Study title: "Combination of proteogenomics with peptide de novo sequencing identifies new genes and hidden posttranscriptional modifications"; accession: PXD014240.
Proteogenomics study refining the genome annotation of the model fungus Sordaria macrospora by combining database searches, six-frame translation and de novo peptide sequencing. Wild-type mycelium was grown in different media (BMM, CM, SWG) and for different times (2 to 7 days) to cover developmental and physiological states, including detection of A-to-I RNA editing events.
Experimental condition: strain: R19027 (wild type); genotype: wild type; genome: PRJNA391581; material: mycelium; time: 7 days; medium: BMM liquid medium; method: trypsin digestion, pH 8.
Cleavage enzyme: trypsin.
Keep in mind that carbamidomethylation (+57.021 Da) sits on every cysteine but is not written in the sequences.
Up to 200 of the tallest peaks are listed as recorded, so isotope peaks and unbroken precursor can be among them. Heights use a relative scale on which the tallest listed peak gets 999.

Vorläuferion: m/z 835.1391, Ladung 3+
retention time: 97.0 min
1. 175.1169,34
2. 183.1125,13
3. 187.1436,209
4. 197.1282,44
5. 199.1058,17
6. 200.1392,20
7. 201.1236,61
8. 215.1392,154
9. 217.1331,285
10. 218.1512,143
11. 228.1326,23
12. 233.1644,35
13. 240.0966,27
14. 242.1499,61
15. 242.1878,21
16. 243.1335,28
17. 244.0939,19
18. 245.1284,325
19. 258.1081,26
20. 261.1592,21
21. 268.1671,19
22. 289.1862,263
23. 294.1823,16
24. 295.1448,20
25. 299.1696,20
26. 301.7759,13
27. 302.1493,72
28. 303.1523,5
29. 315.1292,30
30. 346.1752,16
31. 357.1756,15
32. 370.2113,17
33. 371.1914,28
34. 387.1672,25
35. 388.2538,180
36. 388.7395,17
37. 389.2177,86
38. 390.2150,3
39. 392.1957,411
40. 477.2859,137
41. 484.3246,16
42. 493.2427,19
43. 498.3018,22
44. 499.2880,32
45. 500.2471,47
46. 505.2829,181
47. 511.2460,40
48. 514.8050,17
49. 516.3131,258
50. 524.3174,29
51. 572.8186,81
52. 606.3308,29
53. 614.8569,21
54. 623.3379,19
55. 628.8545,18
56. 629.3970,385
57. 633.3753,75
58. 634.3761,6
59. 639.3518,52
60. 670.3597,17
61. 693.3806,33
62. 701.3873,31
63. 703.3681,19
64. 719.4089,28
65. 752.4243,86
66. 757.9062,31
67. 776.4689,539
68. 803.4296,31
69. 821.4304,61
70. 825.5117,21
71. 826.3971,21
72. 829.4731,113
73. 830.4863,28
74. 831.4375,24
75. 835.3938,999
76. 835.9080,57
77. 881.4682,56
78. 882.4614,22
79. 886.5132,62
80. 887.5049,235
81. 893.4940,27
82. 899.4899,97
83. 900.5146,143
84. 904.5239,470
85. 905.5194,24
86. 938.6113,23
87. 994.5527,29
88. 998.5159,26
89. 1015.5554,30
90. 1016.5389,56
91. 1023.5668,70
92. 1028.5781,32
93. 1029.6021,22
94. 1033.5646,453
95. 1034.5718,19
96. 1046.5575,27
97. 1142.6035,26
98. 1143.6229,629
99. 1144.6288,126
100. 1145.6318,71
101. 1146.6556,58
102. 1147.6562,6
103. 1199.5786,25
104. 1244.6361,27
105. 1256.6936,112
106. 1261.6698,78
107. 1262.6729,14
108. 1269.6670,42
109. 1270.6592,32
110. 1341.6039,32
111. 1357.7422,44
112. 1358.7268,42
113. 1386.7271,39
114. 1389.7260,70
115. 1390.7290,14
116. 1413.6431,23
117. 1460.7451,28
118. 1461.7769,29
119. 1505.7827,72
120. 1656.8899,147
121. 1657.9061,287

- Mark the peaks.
    187.1436 a2
  197.1282 b2-H2O
  199.1058 internal-TP
  200.1392 y2-H2O
  201.1236 y2-NH3
  215.1392 b2
  217.1331 internal-PF-CO
  218.1512 y2
  228.1326 internal-QV
  233.1644 internal-FI-CO
  240.0966 internal-EQ-H2O
  242.1499 internal-IQ
  242.1878 internal-IK
  243.1335 internal-LE
  244.0939 internal-GAD
  245.1284 internal-PF
  258.1081 internal-EQ
  261.1592 internal-FI
  268.1671 internal-PVA
  289.1862 y3
  294.1823 b3-H2O
  295.1448 internal-FF
  299.1696 internal-QVA
  315.1292 internal-AGAD
  346.1752 internal-TPF
  357.1756 internal-GADL
  371.1914 internal-LEQ
  388.2538 y4
  388.7395 y7^2+
  389.2177 internal-QFI
  392.1957 internal-PFF
  493.2427 internal-TPFF
  499.2880 y5-NH3
  505.2829 internal-PFFI
  516.3131 y5
  606.3308 b5
  629.3970 y6
  633.3753 internal-PFFIK
  634.3761 internal-PFFIK iso1
  670.3597 b13-H2O^2+
  701.3873 b6-H2O
  719.4089 b6
  776.4689 y7
  829.4731 parent-NH3^3+
  887.5049 y8-NH3
  904.5239 y8
  905.5194 y8 iso1
  994.5527 b18^2+
  1015.5554 y9-H2O
  1016.5389 y9-NH3
  1033.5646 y9
  1034.5718 y9 iso1
  1143.6229 b21^2+
  1146.6556 y10
  1147.6562 y10 iso1
  1244.6361 y11-NH3
  1261.6698 y11
  1262.6729 y11 iso1
  1357.7422 b13
  1389.7260 y13
  1390.7290 y13 iso1
  1460.7451 y14
  1656.8899 y16
  1657.9061 y16 iso1

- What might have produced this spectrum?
  ITPFFIKPVAGADLEQFIQVAAK
Match confidence: confident, 99%
Lower-ranked matches: none found

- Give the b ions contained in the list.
  b2, b5, b6, b13, b18 and b21.

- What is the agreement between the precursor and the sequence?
  From the calculated m/z, 835.1368, an error of +2.7 ppm follows.